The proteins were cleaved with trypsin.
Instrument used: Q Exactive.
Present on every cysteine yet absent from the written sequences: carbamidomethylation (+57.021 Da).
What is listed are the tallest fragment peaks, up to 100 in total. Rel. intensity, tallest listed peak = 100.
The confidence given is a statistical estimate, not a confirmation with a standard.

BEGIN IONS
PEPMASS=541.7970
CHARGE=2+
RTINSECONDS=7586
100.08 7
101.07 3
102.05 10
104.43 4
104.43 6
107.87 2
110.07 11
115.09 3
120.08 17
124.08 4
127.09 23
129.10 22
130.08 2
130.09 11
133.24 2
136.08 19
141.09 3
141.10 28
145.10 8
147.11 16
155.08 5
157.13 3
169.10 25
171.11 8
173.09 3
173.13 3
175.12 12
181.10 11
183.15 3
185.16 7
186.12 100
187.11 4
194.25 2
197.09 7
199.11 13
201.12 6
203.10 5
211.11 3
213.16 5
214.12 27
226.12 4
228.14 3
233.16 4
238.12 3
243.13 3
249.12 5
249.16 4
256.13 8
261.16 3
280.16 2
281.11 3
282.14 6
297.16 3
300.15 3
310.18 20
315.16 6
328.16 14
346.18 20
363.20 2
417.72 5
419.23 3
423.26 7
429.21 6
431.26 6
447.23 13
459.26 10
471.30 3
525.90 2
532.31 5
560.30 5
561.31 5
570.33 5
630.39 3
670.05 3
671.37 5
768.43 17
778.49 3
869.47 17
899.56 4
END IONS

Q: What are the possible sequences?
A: NVTPTFIYK (confidence 99%)

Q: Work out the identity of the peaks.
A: Imm-F (120.08) | y1-H2O (129.10) | y1-NH3 (130.09) | Imm-Y (136.08) | y1 (147.11) | a2 (186.12) | b2-NH3 (197.09) | b2 (214.12) | int. TPT-H2O (282.14) | b3-H2O (297.16) | int. TPT (300.15) | y2 (310.18) | b3 (315.16) | int. PTF-H2O (328.16) | int. PTF (346.18) | y3 (423.26) | int. TPTF (447.23) | int. PTFI (459.26) | y4 (570.33) | y5 (671.37) | y6 (768.43) | y7 (869.47)

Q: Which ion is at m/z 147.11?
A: Assignment for m/z 147.11: y1, i.e. the last residue (K), charge 1+.

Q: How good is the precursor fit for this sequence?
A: The theoretical value, m/z 541.7977, yields a relative error of -1.2 ppm.